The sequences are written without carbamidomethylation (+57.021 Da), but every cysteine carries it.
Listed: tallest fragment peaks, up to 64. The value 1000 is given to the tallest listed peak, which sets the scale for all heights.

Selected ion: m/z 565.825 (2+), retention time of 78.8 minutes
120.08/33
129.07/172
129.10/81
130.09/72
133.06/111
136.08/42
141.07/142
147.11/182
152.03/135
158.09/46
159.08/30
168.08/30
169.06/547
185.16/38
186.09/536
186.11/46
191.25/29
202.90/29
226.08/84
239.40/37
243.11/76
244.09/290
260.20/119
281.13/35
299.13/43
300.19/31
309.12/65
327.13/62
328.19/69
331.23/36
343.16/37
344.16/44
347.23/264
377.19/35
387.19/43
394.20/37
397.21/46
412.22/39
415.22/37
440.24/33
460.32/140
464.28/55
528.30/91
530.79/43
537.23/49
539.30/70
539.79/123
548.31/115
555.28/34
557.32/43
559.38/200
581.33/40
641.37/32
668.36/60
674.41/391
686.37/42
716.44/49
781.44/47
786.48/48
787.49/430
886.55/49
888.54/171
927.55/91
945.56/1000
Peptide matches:
1) GQGTLDVLSLK (very strong)
Share of listed intensity explained: 70% | Backbone bonds with an ion: 9 of 10 | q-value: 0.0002 | From protein: Ribosome maturation protein SBDS (RvY_15763-1, A0A1D1W0M9) | Protein positions: 232-242 | Protein's organism: Ramazzottius varieornatus | Neutral mass: 1129.635 Da
Fragment ions:
129.10: y1-H2O
130.09: y1-NH3
141.07: internal GT-H2O
147.11: y1
158.09: a2
159.08: internal GT
168.08: b2-H2O
169.06: b2-NH3
186.09: b2
226.08: b3-NH3
243.11: b3
260.20: y2
300.19: internal VLS
327.13: b4-NH3
328.19: internal LDV
344.16: b4
347.23: y3
387.19: internal GTLD
415.22: internal DVLS
460.32: y4
464.28: y9-H2O 2+
528.30: y10-H2O 2+
557.32: precursor-NH3 2+
559.38: y5
674.41: y6
787.49: y7
888.54: y8
927.55: y9-H2O
945.56: y9

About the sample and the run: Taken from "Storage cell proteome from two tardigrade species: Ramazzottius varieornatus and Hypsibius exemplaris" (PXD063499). The study's record names Ramazzottius varieornatus and Hypsibius exemplaris. Experimental condition: material: storage cells; treatment: starved 48 h. The enzyme used for digestion was trypsin. Setup: Orbitrap Exploris 480, HCD.